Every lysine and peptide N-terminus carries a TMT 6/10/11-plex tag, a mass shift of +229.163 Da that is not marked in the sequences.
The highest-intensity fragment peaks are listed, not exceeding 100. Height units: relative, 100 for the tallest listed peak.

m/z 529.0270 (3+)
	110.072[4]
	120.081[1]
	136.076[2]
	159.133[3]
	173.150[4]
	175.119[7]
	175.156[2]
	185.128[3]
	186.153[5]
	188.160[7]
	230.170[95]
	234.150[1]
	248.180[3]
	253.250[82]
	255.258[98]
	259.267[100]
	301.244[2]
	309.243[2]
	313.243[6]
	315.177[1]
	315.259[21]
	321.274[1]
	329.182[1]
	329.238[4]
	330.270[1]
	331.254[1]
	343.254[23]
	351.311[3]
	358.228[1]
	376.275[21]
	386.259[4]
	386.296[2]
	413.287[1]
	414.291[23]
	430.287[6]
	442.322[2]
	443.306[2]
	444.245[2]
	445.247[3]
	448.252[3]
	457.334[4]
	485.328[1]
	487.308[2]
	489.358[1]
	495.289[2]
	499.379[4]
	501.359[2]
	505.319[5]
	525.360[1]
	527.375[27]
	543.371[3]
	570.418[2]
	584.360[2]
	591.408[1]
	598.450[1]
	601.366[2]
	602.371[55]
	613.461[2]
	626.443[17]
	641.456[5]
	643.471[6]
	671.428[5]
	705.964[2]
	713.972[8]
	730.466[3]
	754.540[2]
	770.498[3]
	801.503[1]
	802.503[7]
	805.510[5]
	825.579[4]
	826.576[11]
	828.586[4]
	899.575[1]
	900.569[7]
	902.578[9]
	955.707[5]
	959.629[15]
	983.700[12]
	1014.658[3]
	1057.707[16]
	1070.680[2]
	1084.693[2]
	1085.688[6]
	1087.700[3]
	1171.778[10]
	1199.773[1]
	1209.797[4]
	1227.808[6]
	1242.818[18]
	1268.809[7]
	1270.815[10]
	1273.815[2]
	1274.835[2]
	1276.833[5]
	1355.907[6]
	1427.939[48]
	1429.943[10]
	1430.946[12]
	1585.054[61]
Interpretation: IALVKPEK, 99%
PTMs: only the fixed ones | Formula: C66[13C]12H136N13[15N]3O17 | Calculated mass: 1584.0583 Da | Cleavages seen: 7 of 7 | Organism: Pisum sativum
Annotated peaks: {"y(1)": 376.275, "y(2)": 505.319, "y(3)": 602.371, "y(4)": 959.629, "y(6)": 1171.778, "y(7)": 1242.818, "b(1)": 343.254, "b(2)": 414.291, "b(3)": 527.375, "b(4)": 626.443, "b(5)": 983.700, "b(7)": 1209.797, "y(2)-H2O": 487.308, "y(3)-H2O": 584.360, "a(1)": 315.259, "a(2)": 386.296, "a(3)": 499.379, "a(4)": 598.450, "a(5)": 955.707, "int LVK": 570.418, "int ALVK": 641.456, "cleaved tag": 230.170}

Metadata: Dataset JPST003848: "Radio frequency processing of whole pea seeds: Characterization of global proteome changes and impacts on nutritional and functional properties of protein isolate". The sample was prepared from Lathyrus oleraceus subsp. oleraceus. The sample: material: seed protein isolate. Proteolytic enzyme: trypsin. The mass spectrometer was Q Exactive.